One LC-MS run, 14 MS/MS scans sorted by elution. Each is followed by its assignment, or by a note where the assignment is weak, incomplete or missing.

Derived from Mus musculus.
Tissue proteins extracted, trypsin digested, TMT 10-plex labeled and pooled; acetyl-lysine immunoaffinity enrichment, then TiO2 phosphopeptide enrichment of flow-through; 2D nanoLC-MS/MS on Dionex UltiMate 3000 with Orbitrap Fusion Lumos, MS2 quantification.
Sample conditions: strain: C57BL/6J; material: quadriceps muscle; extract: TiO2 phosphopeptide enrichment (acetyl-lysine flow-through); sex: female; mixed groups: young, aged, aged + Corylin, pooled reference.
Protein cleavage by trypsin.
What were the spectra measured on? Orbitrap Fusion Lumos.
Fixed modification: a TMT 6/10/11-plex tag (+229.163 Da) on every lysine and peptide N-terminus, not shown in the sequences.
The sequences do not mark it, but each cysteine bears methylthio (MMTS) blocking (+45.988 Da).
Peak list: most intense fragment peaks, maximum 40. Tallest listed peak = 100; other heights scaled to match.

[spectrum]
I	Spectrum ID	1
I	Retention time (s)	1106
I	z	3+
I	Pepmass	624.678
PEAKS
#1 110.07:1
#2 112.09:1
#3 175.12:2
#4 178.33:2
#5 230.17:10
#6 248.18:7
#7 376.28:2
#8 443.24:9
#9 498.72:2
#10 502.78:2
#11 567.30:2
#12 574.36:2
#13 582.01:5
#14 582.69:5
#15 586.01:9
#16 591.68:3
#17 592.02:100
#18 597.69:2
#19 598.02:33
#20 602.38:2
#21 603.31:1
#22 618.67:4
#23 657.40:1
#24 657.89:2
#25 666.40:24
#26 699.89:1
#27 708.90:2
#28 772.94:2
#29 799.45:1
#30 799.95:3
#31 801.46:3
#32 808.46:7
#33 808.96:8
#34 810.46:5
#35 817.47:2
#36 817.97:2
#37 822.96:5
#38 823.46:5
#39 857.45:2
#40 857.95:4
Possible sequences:
1) GSS(+79.97)PSRKEEK (leaning)
2) GS(+79.97)SPSRKEEK (doubtful)
Protein match: Vinexin (Sorbs3, Q9R1Z8) | Residues: 435-444
Explained peaks for the first candidate: {"376.28": "y1 +K", "574.36": "y5²⁺", "666.40": "y7²⁺ +PS", "657.40": "y7-H2O²⁺", "657.89": "y7-NH3²⁺", "443.24": "b3-H3PO4", "699.89": "b9-H3PO4²⁺", "592.02": "p-H3PO4³⁺", "618.67": "p-H2O³⁺", "112.09": "imm(R-NH3)", "230.17": "intact tag"}

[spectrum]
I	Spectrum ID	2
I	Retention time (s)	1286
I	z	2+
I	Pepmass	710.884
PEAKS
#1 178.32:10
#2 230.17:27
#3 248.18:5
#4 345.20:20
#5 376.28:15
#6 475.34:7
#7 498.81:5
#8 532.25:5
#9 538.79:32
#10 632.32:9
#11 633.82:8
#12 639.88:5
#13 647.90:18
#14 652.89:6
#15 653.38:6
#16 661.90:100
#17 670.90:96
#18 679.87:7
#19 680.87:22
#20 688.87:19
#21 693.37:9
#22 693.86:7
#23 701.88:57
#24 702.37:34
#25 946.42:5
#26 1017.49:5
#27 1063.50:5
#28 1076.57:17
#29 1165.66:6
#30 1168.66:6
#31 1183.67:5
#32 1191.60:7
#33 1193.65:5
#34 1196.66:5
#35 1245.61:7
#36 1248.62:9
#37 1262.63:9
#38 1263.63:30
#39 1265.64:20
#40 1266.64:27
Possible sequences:
1) DTTY(+79.97)RVK (fairly confident)
Elemental formula: C54[13C]8H104N13[15N]2O20P | Calculated monoisotopic mass: 1419.7529 Da | Share of listed intensity explained: 45% | Backbone bonds with an ion: 3 of 6 | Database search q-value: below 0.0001 | Protein match: Titin (Ttn, A2ASS6) | Residues: 15728-15734 | Order taken from the database: T2-R5
Explained peaks: {"376.28": "y1 +K", "475.34": "y2 +V", "1076.57": "y6", "538.79": "y6²⁺", "345.20": "b1 +D", "946.42": "b5", "661.90": "p-H3PO4²⁺", "701.88": "p-H2O²⁺", "702.37": "p-NH3²⁺", "230.17": "intact tag"}

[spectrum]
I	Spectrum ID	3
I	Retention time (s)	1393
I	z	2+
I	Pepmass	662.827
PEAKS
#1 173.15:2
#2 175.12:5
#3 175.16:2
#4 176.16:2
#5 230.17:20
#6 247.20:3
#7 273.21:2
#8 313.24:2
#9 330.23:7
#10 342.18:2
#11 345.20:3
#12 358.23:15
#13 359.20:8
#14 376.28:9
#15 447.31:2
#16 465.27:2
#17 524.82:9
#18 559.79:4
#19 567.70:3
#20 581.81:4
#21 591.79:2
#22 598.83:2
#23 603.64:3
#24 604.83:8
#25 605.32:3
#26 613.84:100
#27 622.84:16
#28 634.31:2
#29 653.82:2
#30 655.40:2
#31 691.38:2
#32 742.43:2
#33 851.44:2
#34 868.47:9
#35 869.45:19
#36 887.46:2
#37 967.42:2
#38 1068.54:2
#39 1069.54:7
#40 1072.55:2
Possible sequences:
1) QPSLSGS(+79.97)PSR (fairly confident)
Elemental formula: C49[13C]4H91N15[15N]O21P | Calculated monoisotopic mass: 1323.6387 Da | Share of listed intensity explained: 66% | Backbone bonds with an ion: 5 of 9 | Protein match: Trafficking regulator of GLUT4 1 (Trarg1, Q8C838) | Residues: 68-77 | Order taken from the database: P2-L4, G6-S7, P8-S9
Explained peaks: {"175.12": "y1 +R", "359.20": "y3 +PS", "967.42": "y9", "358.23": "b1 +Q", "655.40": "b4 +PSL", "742.43": "b5 +S", "342.18": "y3-NH3", "869.45": "y9-H3PO4", "868.47": "b7-H3PO4", "330.23": "a1", "613.84": "p-H3PO4²⁺", "653.82": "p-H2O²⁺", "230.17": "intact tag"}

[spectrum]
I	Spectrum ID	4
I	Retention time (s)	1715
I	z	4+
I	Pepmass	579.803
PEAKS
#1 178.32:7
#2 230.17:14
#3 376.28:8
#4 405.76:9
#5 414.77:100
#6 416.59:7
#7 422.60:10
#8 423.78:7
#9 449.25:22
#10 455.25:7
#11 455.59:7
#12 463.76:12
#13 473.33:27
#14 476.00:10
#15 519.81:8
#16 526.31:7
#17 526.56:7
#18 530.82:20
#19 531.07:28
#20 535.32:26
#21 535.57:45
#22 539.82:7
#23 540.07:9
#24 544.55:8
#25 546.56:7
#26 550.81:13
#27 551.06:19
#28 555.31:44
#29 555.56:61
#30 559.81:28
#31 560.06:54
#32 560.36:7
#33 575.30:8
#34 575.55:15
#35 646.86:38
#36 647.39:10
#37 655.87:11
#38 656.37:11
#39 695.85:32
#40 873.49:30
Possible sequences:
1) KGTT(+79.97)PPRS(+79.97)PESSPK (fairly confident)
2) KGT(+79.97)TPPRS(+79.97)PESSPK (doubtful)
Elemental formula: C86[13C]12H167N22[15N]3O34P2 | Calculated monoisotopic mass: 2315.1896 Da | Share of listed intensity explained: 51% | Backbone bonds with an ion: 6 of 13 | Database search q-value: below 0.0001 | Protein match: Junctophilin-1 (Jph1, Q9ET80) | Residues: 458-471 | Order taken from the database: K1-T4, P5-S8, P9-E10
Explained peaks for the first candidate: {"376.28": "y1 +K", "473.33": "y2 +P", "560.36": "y3 +S", "647.39": "y4 +S", "873.49": "y6 +PE", "695.85": "y10²⁺", "463.76": "b4²⁺", "646.86": "y10-H3PO4²⁺", "414.77": "b4-H3PO4²⁺", "555.31": "p-H3PO4⁴⁺", "575.30": "p-H2O⁴⁺", "575.55": "p-NH3⁴⁺", "230.17": "intact tag", "555.56": "p-H3PO4⁴⁺ 13C"}

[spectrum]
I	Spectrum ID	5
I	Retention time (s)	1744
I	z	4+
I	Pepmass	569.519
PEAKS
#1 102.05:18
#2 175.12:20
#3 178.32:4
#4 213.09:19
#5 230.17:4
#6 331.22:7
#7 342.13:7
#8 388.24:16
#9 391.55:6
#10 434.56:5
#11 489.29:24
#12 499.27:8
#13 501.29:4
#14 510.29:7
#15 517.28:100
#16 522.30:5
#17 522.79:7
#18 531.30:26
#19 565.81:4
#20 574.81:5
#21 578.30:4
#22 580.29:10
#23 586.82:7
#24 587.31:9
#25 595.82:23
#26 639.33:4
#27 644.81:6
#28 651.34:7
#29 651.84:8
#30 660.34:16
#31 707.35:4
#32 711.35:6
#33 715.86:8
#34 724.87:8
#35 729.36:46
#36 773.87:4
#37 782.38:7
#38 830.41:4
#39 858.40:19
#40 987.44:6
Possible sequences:
1) TGEPDEEEGTFRS(+79.97)SIRR (tentative)
2) TGEPDEEEGTFRSS(+79.97)IRR (doubtful)
3) TGEPDEEEGT(+79.97)FRSSIRR (doubtful)
Protein match: Phospholemman (Fxyd1, Q9Z239) | Residues: 70-86
Explained peaks for the first candidate: {"175.12": "y1 +R", "580.29": "y9²⁺", "644.81": "y10²⁺ +E", "331.22": "b1 +T", "388.24": "b2 +G", "517.28": "b3 +E", "729.36": "b5 +PD", "858.40": "b6 +E", "987.44": "b7 +E", "531.30": "y9-H3PO4²⁺", "595.82": "y10-H3PO4²⁺", "660.34": "y11-H3PO4²⁺", "724.87": "y12-H3PO4²⁺", "782.38": "y13-H3PO4²⁺", "499.27": "b3-H2O", "711.35": "b5-H2O", "489.29": "a3", "830.41": "a6", "213.09": "int(PD)", "342.13": "int(EPD)", "102.05": "imm(E)", "230.17": "intact tag"}

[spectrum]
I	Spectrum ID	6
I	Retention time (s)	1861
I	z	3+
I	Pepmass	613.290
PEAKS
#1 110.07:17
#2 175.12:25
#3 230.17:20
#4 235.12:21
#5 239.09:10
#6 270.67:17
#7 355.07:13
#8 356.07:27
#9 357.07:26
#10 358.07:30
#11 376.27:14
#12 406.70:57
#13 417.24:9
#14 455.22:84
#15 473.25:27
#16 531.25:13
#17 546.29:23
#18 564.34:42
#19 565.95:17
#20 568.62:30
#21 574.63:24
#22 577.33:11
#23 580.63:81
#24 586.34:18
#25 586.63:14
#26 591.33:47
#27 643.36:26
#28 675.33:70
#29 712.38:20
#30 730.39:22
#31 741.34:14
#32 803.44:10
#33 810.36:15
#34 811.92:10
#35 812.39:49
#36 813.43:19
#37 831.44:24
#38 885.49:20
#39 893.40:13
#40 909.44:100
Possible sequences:
1) S(+79.97)SSLGSTPHEELER (tentative)
2) SS(+79.97)SLGSTPHEELER (doubtful)
3) SSS(+79.97)LGSTPHEELER (doubtful)
Protein match: Eukaryotic translation initiation factor 4E transporter (Eif4enif1, Q9EST3) | Residues: 350-363
Explained peaks for the first candidate: {"175.12": "y1 +R", "417.24": "y3 +LE", "546.29": "y4 +E", "675.33": "y5 +E", "812.39": "y6 +H", "406.70": "y6²⁺", "909.44": "y7 +P", "455.22": "y7²⁺", "741.34": "b5", "473.25": "b3-H3PO4", "586.34": "b4-H3PO4", "643.36": "b5-H3PO4", "730.39": "b6-H3PO4", "810.36": "b6-H2O", "831.44": "b7-H3PO4", "580.63": "p-H3PO4³⁺", "235.12": "int(PH)", "110.07": "imm(H)", "230.17": "intact tag"}

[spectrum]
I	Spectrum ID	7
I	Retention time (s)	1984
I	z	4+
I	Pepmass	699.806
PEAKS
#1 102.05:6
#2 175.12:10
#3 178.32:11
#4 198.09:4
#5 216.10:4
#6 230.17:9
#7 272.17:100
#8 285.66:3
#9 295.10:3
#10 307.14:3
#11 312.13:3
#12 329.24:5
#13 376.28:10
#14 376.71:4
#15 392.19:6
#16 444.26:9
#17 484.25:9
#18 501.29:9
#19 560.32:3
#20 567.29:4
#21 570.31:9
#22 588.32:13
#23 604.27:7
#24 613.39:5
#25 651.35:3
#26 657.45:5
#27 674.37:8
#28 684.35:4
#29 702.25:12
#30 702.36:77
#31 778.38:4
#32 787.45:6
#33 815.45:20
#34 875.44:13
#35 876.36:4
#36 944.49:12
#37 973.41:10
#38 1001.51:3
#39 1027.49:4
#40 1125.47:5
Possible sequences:
1) VDGSNLEGGS(+79.97)QQGPSTPPNT(+79.97)PDPR (leaning)
2) VDGSNLEGGSQQGPST(+79.97)PPNT(+79.97)PDPR (doubtful)
3) VDGSNLEGGSQQGPS(+79.97)TPPNT(+79.97)PDPR (doubtful)
Protein match: Myozenin-2 (Myoz2, Q9JJW5) | Residues: 92-115
Explained peaks for the first candidate: {"175.12": "y1 +R", "272.17": "y2 +P", "484.25": "y4 +PD", "876.36": "y7 +PNT(+79.97)", "973.41": "y8 +P", "329.24": "b1 +V", "444.26": "b2 +D", "501.29": "b3 +G", "588.32": "b4 +S", "702.36": "b5 +N", "815.45": "b6 +L", "944.49": "b7 +E", "1001.51": "b8 +G", "567.29": "y5-H3PO4", "778.38": "y7-H3PO4", "875.44": "y8-H3PO4", "570.31": "b4-H2O", "684.35": "b5-H2O", "560.32": "a4", "674.37": "a5", "787.45": "a6", "702.25": "int(PPNT(+79.97)PD)", "102.05": "imm(E)", "230.17": "intact tag"}

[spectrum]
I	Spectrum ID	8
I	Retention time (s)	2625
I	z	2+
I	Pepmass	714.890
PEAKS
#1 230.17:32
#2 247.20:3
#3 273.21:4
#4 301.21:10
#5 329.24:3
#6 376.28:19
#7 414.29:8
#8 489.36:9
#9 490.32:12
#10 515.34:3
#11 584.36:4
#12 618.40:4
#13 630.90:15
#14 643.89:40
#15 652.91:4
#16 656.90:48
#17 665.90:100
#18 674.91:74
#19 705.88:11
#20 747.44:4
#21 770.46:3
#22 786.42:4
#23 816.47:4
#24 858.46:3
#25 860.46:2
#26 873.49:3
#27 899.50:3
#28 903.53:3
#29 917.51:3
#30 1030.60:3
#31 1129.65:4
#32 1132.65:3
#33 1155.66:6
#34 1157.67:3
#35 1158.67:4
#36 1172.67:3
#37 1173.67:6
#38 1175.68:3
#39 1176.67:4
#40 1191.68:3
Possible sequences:
1) ALTS(+79.97)EEIK (confident)
Elemental formula: C54[13C]8H108N11[15N]2O22P | Calculated monoisotopic mass: 1427.7679 Da | Share of listed intensity explained: 46% | Backbone bonds with an ion: 7 of 7 | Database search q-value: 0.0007 | Protein match: Titin (Ttn, A2ASS6) | Residues: 34765-34772 | Order taken from the database: none
Explained peaks: {"376.28": "y1 +K", "489.36": "y2 +I", "618.40": "y3 +E", "747.44": "y4 +E", "301.21": "b1 +A", "414.29": "b2 +L", "515.34": "b3 +T", "816.47": "y5-H3PO4", "917.51": "y6-H3PO4", "1030.60": "y7-H3PO4", "584.36": "b4-H3PO4", "273.21": "a1", "665.90": "p-H3PO4²⁺", "705.88": "p-H2O²⁺", "230.17": "intact tag"}

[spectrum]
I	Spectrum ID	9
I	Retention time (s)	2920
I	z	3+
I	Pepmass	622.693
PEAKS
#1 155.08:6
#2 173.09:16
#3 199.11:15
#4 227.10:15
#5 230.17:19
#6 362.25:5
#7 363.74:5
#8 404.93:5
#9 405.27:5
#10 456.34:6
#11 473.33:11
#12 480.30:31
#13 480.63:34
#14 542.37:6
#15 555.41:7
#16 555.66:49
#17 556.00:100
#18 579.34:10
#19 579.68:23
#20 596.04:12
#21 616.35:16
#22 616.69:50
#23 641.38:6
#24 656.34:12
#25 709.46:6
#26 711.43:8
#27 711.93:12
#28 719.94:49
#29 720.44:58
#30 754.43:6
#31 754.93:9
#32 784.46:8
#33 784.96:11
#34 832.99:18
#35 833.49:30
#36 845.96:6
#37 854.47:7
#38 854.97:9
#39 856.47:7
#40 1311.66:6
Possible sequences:
1) ILVPSTGY(+79.97)PRPK (leaning)
2) ILVPS(+79.97)TGYPRPK (doubtful)
Protein match: Titin (Ttn, A2ASS6) | Residues: 15203-15214
Explained peaks for the first candidate: {"473.33": "y2 +PK", "363.74": "y4²⁺ +PR", "1311.66": "y9", "656.34": "y9²⁺", "456.34": "b2 +IL", "555.41": "b3 +V", "709.46": "y4-NH3", "616.69": "p-H2O³⁺", "230.17": "intact tag"}

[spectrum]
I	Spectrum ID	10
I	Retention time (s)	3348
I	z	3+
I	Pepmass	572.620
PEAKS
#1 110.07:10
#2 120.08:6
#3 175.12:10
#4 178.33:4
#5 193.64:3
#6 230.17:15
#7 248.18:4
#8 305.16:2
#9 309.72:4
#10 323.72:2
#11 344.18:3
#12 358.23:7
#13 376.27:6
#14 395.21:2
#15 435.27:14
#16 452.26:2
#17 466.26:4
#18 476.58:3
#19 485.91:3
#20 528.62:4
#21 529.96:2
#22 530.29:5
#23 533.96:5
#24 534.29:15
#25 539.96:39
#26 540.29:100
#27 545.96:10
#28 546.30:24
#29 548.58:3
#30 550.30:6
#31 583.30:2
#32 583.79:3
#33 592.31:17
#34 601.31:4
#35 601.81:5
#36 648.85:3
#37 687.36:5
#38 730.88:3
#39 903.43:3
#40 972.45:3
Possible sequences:
1) RIFS(+79.97)SEHDIFR (confident)
Elemental formula: C71[13C]4H116N20[15N]O23P | Calculated monoisotopic mass: 1714.8395 Da | Share of listed intensity explained: 41% | Backbone bonds with an ion: 7 of 10 | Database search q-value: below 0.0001 | Protein match: Long-chain specific acyl-CoA dehydrogenase, mitochondrial (Acadl, P51174) | Residues: 51-61 | Order taken from the database: I2-F3, S5-E6, I9-F10
Explained peaks: {"175.12": "y1 +R", "435.27": "y3 +IF", "550.30": "y4 +D", "687.36": "y5 +H", "344.18": "y5²⁺", "903.43": "y7 +SE", "193.64": "b1²⁺ +R", "323.72": "b3²⁺ +IF", "305.16": "y2-NH3", "972.45": "y8-H3PO4", "358.23": "b4-H3PO4²⁺", "466.26": "b6-H3PO4²⁺", "592.31": "b8-H3PO4²⁺", "648.85": "b9-H3PO4²⁺", "539.96": "p-H3PO4³⁺", "110.07": "imm(H)", "120.08": "imm(F)", "230.17": "intact tag"}

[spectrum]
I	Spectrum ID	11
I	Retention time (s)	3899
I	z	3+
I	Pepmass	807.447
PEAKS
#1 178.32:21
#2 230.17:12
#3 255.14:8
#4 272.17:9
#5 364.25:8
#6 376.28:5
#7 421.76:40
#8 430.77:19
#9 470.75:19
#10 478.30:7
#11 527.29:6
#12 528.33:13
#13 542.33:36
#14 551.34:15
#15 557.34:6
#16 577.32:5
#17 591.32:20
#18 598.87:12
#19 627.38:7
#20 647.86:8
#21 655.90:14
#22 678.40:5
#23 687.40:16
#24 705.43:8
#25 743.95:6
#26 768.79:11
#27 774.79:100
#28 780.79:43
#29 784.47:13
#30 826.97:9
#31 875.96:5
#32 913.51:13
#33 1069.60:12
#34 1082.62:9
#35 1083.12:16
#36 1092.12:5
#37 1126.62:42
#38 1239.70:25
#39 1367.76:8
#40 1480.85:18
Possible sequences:
1) AKS(+79.97)DLQLGGVENLATLPR (confident)
Elemental formula: C97[13C]8H181N26[15N]2O34P | Calculated monoisotopic mass: 2419.3242 Da | Share of listed intensity explained: 71% | Backbone bonds with an ion: 10 of 17 | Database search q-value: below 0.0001 | Protein match: [F-actin]-monooxygenase MICAL2 (Mical2, Q8BML1) | Residues: 810-827 | Order taken from the database: A1-D4, G9-V10, A14-L16, P17-R18
Explained peaks: {"272.17": "y2 +PR", "557.34": "y5 +ATL", "784.47": "y7 +NL", "913.51": "y8 +E", "1069.60": "y10 +GV", "1126.62": "y11 +G", "1239.70": "y12 +L", "1367.76": "y13 +Q", "1480.85": "y14 +L", "470.75": "b4²⁺", "527.29": "b5²⁺ +L", "591.32": "b6²⁺ +Q", "647.86": "b7²⁺ +L", "875.96": "b12²⁺", "255.14": "y2-NH3", "364.25": "b3-H3PO4²⁺", "421.76": "b4-H3PO4²⁺", "478.30": "b5-H3PO4²⁺", "542.33": "b6-H3PO4²⁺", "598.87": "b7-H3PO4²⁺", "627.38": "b8-H3PO4²⁺", "655.90": "b9-H3PO4²⁺", "705.43": "b10-H3PO4²⁺", "826.97": "b12-H3PO4²⁺", "774.79": "p-H3PO4³⁺", "230.17": "intact tag"}

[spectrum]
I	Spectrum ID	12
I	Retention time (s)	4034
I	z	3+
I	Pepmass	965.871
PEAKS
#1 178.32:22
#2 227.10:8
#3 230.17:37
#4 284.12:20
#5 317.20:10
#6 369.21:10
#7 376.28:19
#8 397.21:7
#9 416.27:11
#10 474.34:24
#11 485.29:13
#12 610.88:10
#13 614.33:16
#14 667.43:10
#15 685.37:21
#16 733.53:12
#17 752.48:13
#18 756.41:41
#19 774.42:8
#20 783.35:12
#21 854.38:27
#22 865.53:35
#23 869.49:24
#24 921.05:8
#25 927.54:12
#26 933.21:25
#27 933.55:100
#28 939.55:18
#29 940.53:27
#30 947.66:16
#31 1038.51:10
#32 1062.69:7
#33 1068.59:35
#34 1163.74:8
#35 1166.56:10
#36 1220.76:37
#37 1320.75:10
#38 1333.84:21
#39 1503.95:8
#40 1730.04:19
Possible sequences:
1) SVS(+79.97)EAALAQPEGLLGTDTLKK (confident)
Elemental formula: C116[13C]12H219N27[15N]3O42P | Calculated monoisotopic mass: 2894.5974 Da | Share of listed intensity explained: 77% | Backbone bonds with an ion: 14 of 20 | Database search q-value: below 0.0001 | Protein match: Hormone-sensitive lipase (Lipe, P54310) | Residues: 557-577 | Order taken from the database: S3-A5, L7-A8, P10-E11, G12-L13, T18-L19
Explained peaks: {"376.28": "y1 +K", "733.53": "y2 +K", "947.66": "y4 +TL", "474.34": "y4²⁺", "1062.69": "y5 +D", "1163.74": "y6 +T", "1220.76": "y7 +G", "610.88": "y7²⁺", "1333.84": "y8 +L", "667.43": "y8²⁺", "1503.95": "y10 +GL", "752.48": "y10²⁺", "1730.04": "y12 +PE", "865.53": "y12²⁺", "317.20": "b1 +S", "416.27": "b2 +V", "783.35": "b5 +S(+79.97)EA", "854.38": "b6 +A", "1038.51": "b8 +LA", "1166.56": "b9 +Q", "921.05": "y13-NH3²⁺", "485.29": "b3-H3PO4", "614.33": "b4-H3PO4", "685.37": "b5-H3PO4", "756.41": "b6-H3PO4", "869.49": "b7-H3PO4", "940.53": "b8-H3PO4", "1068.59": "b9-H3PO4", "933.21": "p-H3PO4³⁺", "227.10": "int(PE)", "284.12": "int(PEG)", "397.21": "int(PEGL)", "230.17": "intact tag"}

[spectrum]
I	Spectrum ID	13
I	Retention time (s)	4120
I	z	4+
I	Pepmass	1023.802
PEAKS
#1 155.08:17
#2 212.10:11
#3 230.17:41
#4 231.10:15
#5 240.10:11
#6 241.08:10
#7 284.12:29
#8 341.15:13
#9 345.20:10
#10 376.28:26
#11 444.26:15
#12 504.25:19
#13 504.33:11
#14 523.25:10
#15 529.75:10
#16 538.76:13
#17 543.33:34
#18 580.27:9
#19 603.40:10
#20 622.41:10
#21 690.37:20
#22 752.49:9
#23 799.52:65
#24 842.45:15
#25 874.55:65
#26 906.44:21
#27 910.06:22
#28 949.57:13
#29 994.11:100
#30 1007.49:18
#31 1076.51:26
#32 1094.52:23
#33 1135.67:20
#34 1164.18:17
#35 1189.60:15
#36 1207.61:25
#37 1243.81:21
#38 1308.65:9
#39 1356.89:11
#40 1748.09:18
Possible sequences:
1) DVVM(+15.99)TDTSITEEQAGPGEPAAPFFISKPVVQK (confident)
Elemental formula: C175[13C]12H298N39[15N]3O57S | Calculated monoisotopic mass: 4091.1745 Da | Share of listed intensity explained: 92% | Backbone bonds with an ion: 21 of 31 | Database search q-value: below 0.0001 | Protein match: Titin (Ttn, A2ASS6) | Residues: 1063-1094 | Order taken from the database: T5-D6, E11-A14, P16-E18, P19-A20, P22-F23, S26-K27, P28-V29
Explained peaks: {"376.28": "y1 +K", "504.33": "y2 +Q", "603.40": "y3 +V", "799.52": "y5 +PV", "1243.81": "y7 +SK", "622.41": "y7²⁺", "1356.89": "y8 +I", "752.49": "y9²⁺ +F", "1748.09": "y11 +PF", "874.55": "y11²⁺", "910.06": "y12²⁺ +A", "994.11": "y14²⁺ +PA", "1135.67": "y17²⁺ +PGE", "1164.18": "y18²⁺ +G", "345.20": "b1 +D", "444.26": "b2 +V", "543.33": "b3 +V", "690.37": "b4 +M(+15.99)", "906.44": "b6 +TD", "1007.49": "b7 +T", "1094.52": "b8 +S", "1207.61": "b9 +I", "1308.65": "b10 +T", "842.45": "b6-CH4SO", "1076.51": "b8-H2O", "1189.60": "b9-H2O", "155.08": "int(GP)", "212.10": "int(GPG)", "231.10": "int(TE)", "284.12": "int(PGE)", "341.15": "int(GPGE)", "523.25": "int(PGEPAA)", "949.57": "int(PFFISK)", "230.17": "intact tag"}

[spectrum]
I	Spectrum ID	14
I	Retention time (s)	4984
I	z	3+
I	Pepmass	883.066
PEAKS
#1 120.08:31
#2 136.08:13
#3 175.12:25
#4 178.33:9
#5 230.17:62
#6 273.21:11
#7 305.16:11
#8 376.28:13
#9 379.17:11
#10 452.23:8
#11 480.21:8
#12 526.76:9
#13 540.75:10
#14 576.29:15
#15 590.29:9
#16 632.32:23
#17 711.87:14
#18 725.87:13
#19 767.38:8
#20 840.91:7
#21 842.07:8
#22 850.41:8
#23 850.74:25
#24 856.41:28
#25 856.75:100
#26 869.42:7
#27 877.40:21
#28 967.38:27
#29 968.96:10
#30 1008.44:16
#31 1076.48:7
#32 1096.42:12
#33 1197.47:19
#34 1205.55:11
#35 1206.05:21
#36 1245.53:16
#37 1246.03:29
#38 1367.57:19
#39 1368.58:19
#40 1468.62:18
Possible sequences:
1) CTY(+79.97)KVTGLTEGCEYFFR (confident)
Elemental formula: C109[13C]8H178N23[15N]2O34PS4 | Calculated monoisotopic mass: 2646.1798 Da | Share of listed intensity explained: 54% | Backbone bonds with an ion: 11 of 16 | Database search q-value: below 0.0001 | Protein match: Titin (Ttn, A2ASS6) | Residues: 22713-22729 | Order taken from the database: Y3-K4, G7-L8, C12-E13, Y14-F16
Explained peaks: {"175.12": "y1 +R", "632.32": "y4 +YFF", "967.38": "y7 +GCE", "1096.42": "y8 +E", "1197.47": "y9 +T", "1367.57": "y11 +GL", "1468.62": "y12 +T", "379.17": "b1 +C", "480.21": "b2 +T", "540.75": "b4²⁺ +Y(+79.97)K", "590.29": "b5²⁺ +V", "725.87": "b8²⁺ +TGL", "840.91": "b10²⁺ +TE", "869.42": "b11²⁺ +G", "1008.44": "b13²⁺ +CE", "305.16": "y2-NH3", "767.38": "b9-H2O²⁺", "850.41": "p-H3PO4³⁺", "877.40": "p-NH3³⁺", "120.08": "imm(F)", "136.08": "imm(Y)", "230.17": "intact tag", "1368.58": "y11 13C"}